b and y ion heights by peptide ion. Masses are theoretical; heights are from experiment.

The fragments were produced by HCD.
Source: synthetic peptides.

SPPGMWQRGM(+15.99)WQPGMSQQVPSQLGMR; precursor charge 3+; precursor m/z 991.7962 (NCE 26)
1. 175.119 : 80 <y1>
2. 185.092 : 250 <b2>
3. 282.145 : 30 <b3>
4. 339.166 : 50 <b4>
5. 363.181 : 50 <y3>
6. 394.708 : 50 <y7(2+)>
7. 470.207 : 50 <b5>
8. 476.265 : 40 <y4>
9. 604.324 : 30 <y5>
10. 665.795 : 40 <b11(2+)>
11. 691.356 : 50 <y6>
12. 729.824 : 190 <b12(2+)>
13. 758.374 : 320 <y14(2+)>
14. 788.408 : 999 <y7>
15. 806.861 : 40 <b14(2+)>
16. 872.381 : 40 <b15(2+)>
17. 887.477 : 220 <y8>
18. 988.961 : 50 <y17(2+)>
19. 1015.535 : 180 <y9>
20. 1043.956 : 60 <b18(2+)>
21. 1093.490 : 70 <b19(2+)>
22. 1143.594 : 90 <y10>
23. 1144.503 : 30 <b10>
24. 1230.626 : 180 <y11>
25. 1330.582 : 60 <b11>
26. 1361.666 : 40 <y12>
27. 1395.148 : 150 <y24(2+)>
28. 1418.688 : 50 <y13>
29. 1443.675 : 60 <y25(2+)>
30. 1458.641 : 240 <b12>
31. 1515.741 : 290 <y14>

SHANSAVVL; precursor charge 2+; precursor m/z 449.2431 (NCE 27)
1. 132.102 : 210 <y1>
2. 225.098 : 30 <b2>
3. 231.170 : 290 <y2>
4. 284.627 : 60 <b6(2+)>
5. 296.135 : 30 <b3>
6. 334.162 : 50 <b7(2+)>
7. 410.178 : 30 <b4>
8. 497.210 : 40 <b5>
9. 568.247 : 360 <b6>
10. 667.316 : 999 <b7>
11. 766.384 : 190 <b8>

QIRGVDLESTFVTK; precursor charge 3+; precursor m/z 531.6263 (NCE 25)
1. 147.113 : 130 <y1>
2. 248.160 : 87 <y2>
3. 335.188 : 130 <b6(2+)>
4. 391.730 : 174 <b7(2+)>
5. 456.251 : 217 <b8(2+)>
6. 494.297 : 130 <y4>
7. 554.341 : 43 <b5>
8. 595.345 : 174 <y5>
9. 669.368 : 478 <b6>
10. 682.377 : 999 <y6>
11. 782.452 : 261 <b7>
12. 811.420 : 521 <y7>
13. 911.495 : 43 <b8>

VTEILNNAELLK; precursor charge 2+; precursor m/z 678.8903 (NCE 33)
1. 147.113 : 180 <y1>
2. 201.123 : 270 <b2>
3. 260.197 : 150 <y2>
4. 330.166 : 320 <b3>
5. 373.281 : 190 <y3>
6. 443.250 : 130 <b4>
7. 502.324 : 140 <y4>
8. 573.361 : 150 <y5>
9. 670.377 : 40 <b6>
10. 687.404 : 220 <y6>
11. 784.420 : 110 <b7>
12. 801.446 : 729 <y7>
13. 914.531 : 999 <y8>
14. 1027.615 : 470 <y9>
15. 1156.657 : 350 <y10>
16. 1257.705 : 120 <y11>

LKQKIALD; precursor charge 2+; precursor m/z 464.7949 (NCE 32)
1. 134.045 : 270 <y1>
2. 242.186 : 380 <b2>
3. 247.129 : 380 <y2>
4. 341.734 : 190 <b6(2+)>
5. 370.245 : 659 <b3>
6. 398.276 : 220 <b7(2+)>
7. 408.253 : 999 <y7(2+)>
8. 559.345 : 370 <y5>
9. 682.461 : 879 <b6>
10. 687.404 : 989 <y6>
11. 815.499 : 450 <y7>

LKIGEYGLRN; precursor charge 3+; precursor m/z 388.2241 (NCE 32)
1. 133.061 : 40 <y1>
2. 201.627 : 20 <y3(2+)>
3. 242.186 : 110 <b2>
4. 289.162 : 180 <y2>
5. 402.246 : 210 <y3>
6. 459.267 : 999 <y4>
7. 525.291 : 50 <y9(2+)>
8. 541.334 : 50 <b5>
9. 622.331 : 280 <y5>
10. 751.373 : 40 <y6>
11. 808.395 : 320 <y7>
12. 921.479 : 110 <y8>

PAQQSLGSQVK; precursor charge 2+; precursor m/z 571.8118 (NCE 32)
1. 147.113 : 289 <y1>
2. 169.097 : 611 <b2>
3. 246.181 : 211 <y2>
4. 297.156 : 710 <b3>
5. 374.240 : 78 <y3>
6. 425.214 : 255 <b4>
7. 461.272 : 166 <y4>
8. 487.767 : 122 <y9(2+)>
9. 512.246 : 111 <b5>
10. 518.293 : 777 <y5>
11. 523.285 : 22 <y10(2+)>
12. 625.330 : 67 <b6>
13. 631.377 : 389 <y6>
14. 682.352 : 67 <b7>
15. 718.409 : 999 <y7>
16. 769.384 : 33 <b8>
17. 846.468 : 611 <y8>
18. 897.442 : 111 <b9>
19. 974.527 : 466 <y9>
20. 996.511 : 55 <b10>
21. 1045.564 : 621 <y10>

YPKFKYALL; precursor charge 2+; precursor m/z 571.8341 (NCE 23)
1. 132.102 : 60 <y1>
2. 245.186 : 100 <y2>
3. 261.123 : 100 <b2>
4. 316.223 : 20 <y3>
5. 389.218 : 60 <b3>
6. 441.776 : 559 <y7(2+)>
7. 449.745 : 50 <b7(2+)>
8. 479.286 : 20 <y4>
9. 490.302 : 579 <y8(2+)>
10. 506.287 : 999 <b8(2+)>
11. 536.287 : 40 <b4>
12. 664.382 : 40 <b5>
13. 754.450 : 140 <y6>
14. 827.445 : 30 <b6>
15. 882.545 : 210 <y7>
16. 898.482 : 130 <b7>
17. 979.598 : 60 <y8>
18. 1011.566 : 50 <b8>

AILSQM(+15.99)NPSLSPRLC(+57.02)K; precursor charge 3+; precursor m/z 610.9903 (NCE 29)
1. 147.113 : 40 <y1>
2. 185.128 : 599 <b2>
3. 298.213 : 120 <b3>
4. 307.143 : 40 <y2>
5. 337.194 : 10 <y5(2+)>
6. 380.710 : 50 <y6(2+)>
7. 385.245 : 30 <b4>
8. 420.228 : 20 <y3>
9. 437.252 : 20 <y7(2+)>
10. 480.768 : 30 <y8(2+)>
11. 529.295 : 250 <y9(2+)>
12. 586.316 : 180 <y10(2+)>
13. 659.834 : 360 <y11(2+)>
14. 660.339 : 280 <b6>
15. 673.381 : 220 <y5>
16. 723.863 : 130 <y12(2+)>
17. 760.413 : 270 <y6>
18. 767.379 : 999 <y13(2+)>
19. 774.381 : 40 <b7>
20. 823.921 : 729 <y14(2+)>
21. 873.497 : 100 <y7>
22. 960.530 : 70 <y8>
23. 1057.582 : 420 <y9>
24. 1171.625 : 90 <y10>
25. 1318.661 : 20 <y11>

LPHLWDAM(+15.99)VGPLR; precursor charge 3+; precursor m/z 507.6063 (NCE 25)
1. 175.119 : 40 <y1>
2. 193.132 : 50 <y3(2+)>
3. 211.144 : 20 <b2>
4. 221.642 : 50 <y4(2+)>
5. 271.176 : 60 <y5(2+)>
6. 288.203 : 20 <y2>
7. 344.694 : 120 <y6(2+)>
8. 348.203 : 30 <b3>
9. 380.213 : 40 <y7(2+)>
10. 381.700 : 30 <b6(2+)>
11. 385.256 : 330 <y3>
12. 417.219 : 80 <b7(2+)>
13. 437.726 : 10 <y8(2+)>
14. 442.277 : 999 <y4>
15. 461.287 : 30 <b4>
16. 490.737 : 300 <b8(2+)>
17. 530.766 : 20 <y9(2+)>
18. 540.271 : 30 <b9(2+)>
19. 541.346 : 719 <y5>
20. 568.781 : 20 <b10(2+)>
21. 647.366 : 30 <b5>
22. 655.837 : 20 <y11(2+)>
23. 688.381 : 80 <y6>
24. 704.364 : 30 <y12(2+)>
25. 759.418 : 10 <y7>
26. 762.393 : 80 <b6>
27. 833.430 : 240 <b7>
28. 980.466 : 200 <b8>
29. 1079.534 : 10 <b9>